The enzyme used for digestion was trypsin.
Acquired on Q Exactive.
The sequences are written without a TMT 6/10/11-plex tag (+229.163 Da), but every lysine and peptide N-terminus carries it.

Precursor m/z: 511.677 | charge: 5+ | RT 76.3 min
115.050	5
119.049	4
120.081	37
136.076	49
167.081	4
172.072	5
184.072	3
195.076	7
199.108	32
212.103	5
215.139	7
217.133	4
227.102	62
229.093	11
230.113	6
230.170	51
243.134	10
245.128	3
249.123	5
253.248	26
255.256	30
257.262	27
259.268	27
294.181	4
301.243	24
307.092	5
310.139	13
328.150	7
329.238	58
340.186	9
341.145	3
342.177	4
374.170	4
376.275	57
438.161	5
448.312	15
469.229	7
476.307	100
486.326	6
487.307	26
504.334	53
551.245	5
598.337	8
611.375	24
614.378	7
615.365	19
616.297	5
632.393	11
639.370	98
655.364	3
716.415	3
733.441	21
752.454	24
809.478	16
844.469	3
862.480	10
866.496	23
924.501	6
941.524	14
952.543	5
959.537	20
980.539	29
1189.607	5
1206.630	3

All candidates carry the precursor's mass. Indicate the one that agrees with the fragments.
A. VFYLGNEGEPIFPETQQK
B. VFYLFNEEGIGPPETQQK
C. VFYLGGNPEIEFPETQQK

Answer: C

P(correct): 99%
Ion assignments: int GG at 115.05, imm. F at 120.08, imm. Y at 136.08, int GN at 172.07, int PE-CO at 199.11, int NP at 212.10, int EI-CO at 215.14, int FP-CO at 217.13, int PE at 227.10, int GGN at 229.09, int TQ at 230.11, cleaved tag at 230.17, int EI at 243.13, int FP at 245.13, a1+ at 301.24, int PET-H2O at 310.14, int PET at 328.15, b1+ at 329.24, int PEI at 340.19, int NPE at 341.15, int LGGN at 342.18, int EFP at 374.17, y1+ at 376.28, a2+ at 448.31, int PEIE at 469.23, b2+ at 476.31, y2-H2O+ at 486.33, y2-NH3+ at 487.31, y2+ at 504.33, a3+ at 611.38, y3-H2O+ at 614.38, y3-NH3+ at 615.37, int PEIEF at 616.30, y3+ at 632.39, b3+ at 639.37, y4-NH3+ at 716.42, y4+ at 733.44, b4+ at 752.45, b5+ at 809.48, y5-H2O+ at 844.47, y5+ at 862.48, b6+ at 866.50, y6-H2O+ at 941.52, a7+ at 952.54, y6+ at 959.54, b7+ at 980.54, b9-NH3+ at 1189.61, b9+ at 1206.63